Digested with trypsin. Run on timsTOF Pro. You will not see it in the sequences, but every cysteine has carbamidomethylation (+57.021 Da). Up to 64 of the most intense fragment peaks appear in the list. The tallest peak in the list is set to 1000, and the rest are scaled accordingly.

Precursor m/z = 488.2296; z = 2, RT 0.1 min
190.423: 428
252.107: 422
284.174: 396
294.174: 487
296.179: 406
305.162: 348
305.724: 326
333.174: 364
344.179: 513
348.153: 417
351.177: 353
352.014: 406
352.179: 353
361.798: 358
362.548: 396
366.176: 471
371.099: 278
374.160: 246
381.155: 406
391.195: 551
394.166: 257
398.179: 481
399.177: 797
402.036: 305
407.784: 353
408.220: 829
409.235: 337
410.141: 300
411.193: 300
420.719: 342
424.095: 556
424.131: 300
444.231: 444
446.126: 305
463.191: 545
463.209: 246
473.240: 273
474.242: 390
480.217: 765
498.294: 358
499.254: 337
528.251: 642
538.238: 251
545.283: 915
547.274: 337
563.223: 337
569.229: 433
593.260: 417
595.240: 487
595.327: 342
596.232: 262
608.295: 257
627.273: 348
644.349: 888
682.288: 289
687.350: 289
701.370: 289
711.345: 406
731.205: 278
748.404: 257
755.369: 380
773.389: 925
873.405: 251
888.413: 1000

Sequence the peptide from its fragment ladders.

Neutral precursor mass: 974.445 Da, from m/z 488.2296 at charge 2+.

Stepping through the y ions from the C-terminus, beginning from water plus a proton (19.018):
y2 294.174: +275.156 = a gap that may be F + K (this step gives no order)
y3 408.220: +114.046 = N
y4 545.283: +137.063 = H
y5 644.349: +99.066 = V
y6 773.389: +129.040 = E
y7 888.413: +115.024 = D
MH+ exceeds the last y ion by 87.04, corresponding to S

Sequence with mass gaps: SDEVHN[gap 275.156].

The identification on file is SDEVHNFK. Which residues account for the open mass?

FK accounts for the 275.156 gap (calc. 275.163).
Total: 974.446 Da calculated, 974.445 Da from the precursor.

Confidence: firm, 99%
Fragment matches: y2 294.174; int VHN 351.177; int EVH 366.176; y3-NH3 391.195; int HNF 399.177; y3 408.220; int EVHN 480.217; y4-NH3 528.251; y4 545.283; y5 644.349; b6 682.288; y6-H2O 755.369; y6 773.389; y7 888.413